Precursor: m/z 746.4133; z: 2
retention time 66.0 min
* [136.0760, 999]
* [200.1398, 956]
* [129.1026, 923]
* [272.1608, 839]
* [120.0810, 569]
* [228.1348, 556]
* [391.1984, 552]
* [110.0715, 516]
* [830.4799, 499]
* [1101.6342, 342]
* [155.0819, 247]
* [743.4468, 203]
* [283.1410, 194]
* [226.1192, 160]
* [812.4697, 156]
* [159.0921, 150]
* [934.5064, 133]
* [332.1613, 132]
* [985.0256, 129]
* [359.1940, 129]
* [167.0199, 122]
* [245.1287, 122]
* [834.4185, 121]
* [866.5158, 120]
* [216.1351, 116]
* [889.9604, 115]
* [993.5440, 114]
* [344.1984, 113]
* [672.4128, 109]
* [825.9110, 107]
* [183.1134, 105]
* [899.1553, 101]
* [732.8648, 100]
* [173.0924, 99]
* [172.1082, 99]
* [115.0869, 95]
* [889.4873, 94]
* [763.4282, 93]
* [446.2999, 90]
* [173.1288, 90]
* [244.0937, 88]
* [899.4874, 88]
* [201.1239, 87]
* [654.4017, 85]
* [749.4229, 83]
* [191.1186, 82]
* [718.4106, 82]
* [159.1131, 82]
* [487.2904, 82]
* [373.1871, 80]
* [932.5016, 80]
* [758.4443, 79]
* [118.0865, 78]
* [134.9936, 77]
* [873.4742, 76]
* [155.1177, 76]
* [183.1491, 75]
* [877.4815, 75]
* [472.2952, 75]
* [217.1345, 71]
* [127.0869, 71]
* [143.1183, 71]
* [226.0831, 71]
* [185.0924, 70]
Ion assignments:
118.0865  y1
272.1608  y3
359.1940  y4
758.4443  y8
1101.6342  y11
228.1348  b2
391.1984  b3
373.1871  b3-H2O
200.1398  a2
127.0869  internal PG-CO
155.0819  internal PG
173.1288  internal TV-CO
183.1134  internal TV-H2O
185.0924  internal SP
201.1239  internal TV
217.1345  internal PF-CO
245.1287  internal PF
344.1984  internal PFV
472.2952  internal PFVK
672.4128  internal PFVKTV
120.0810  F immonium
136.0760  Y immonium
Candidate sequences:
  NLYPFVKTVASPGV (confidence 90%)
Elemental formula: C71H110N16O19; Calculated mass: 1490.8133 Da; Precursor error: -0.8 ppm; Intensity explained: 51%; Bond coverage: 6 of 13; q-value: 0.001

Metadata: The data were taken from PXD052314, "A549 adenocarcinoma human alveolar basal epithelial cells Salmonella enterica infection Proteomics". The study covers Escherichia coli and Homo sapiens. The sample: strain: A549; material: cells. Protease: none. Spectra were acquired by HCD fragmentation; the instrument was Orbitrap Exploris 480.